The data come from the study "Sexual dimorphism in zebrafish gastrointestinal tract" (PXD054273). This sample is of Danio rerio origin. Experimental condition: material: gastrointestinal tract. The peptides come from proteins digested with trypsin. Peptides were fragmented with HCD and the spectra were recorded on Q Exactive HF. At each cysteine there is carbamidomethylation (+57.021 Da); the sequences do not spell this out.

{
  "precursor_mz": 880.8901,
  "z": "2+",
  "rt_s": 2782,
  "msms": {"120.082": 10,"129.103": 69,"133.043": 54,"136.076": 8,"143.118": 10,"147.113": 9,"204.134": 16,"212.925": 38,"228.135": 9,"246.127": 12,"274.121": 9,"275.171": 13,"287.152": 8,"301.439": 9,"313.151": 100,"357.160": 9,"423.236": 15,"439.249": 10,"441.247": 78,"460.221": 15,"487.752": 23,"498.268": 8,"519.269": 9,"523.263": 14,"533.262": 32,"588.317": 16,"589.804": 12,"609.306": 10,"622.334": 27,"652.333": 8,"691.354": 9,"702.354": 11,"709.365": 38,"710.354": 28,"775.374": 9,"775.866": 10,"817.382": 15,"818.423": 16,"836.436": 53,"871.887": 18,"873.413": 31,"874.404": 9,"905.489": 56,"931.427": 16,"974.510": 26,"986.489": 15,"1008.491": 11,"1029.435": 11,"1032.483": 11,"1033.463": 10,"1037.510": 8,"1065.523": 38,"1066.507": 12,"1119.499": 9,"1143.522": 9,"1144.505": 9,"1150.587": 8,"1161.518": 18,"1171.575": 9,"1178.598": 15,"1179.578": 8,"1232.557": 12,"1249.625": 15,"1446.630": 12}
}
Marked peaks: y1 = 147.113, y2 = 204.134, y3 = 275.171, y6 = 609.306, y7 = 710.354, y8 = 873.413, y9 = 986.489, y11 = 1171.575, y13 = 1446.630, y1-H2O = 129.103, a2 = 287.152, precursor-H2O++ = 871.887, imm C(cam) = 133.043, imm Y = 136.076
Call: QWDCGQIYTGNYAGK
Probability correct: 90%
Mods: only the fixed ones
Molecular formula: C77H109N21O25S
Monoisotopic mass: 1759.7624 Da
Matched intensity: 24%
Bond coverage: 9 of 14
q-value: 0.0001
Neutral mass: 1759.766 Da
Order taken from the database: Q1-W2, D3-C4, G5-Q6, G10-Y12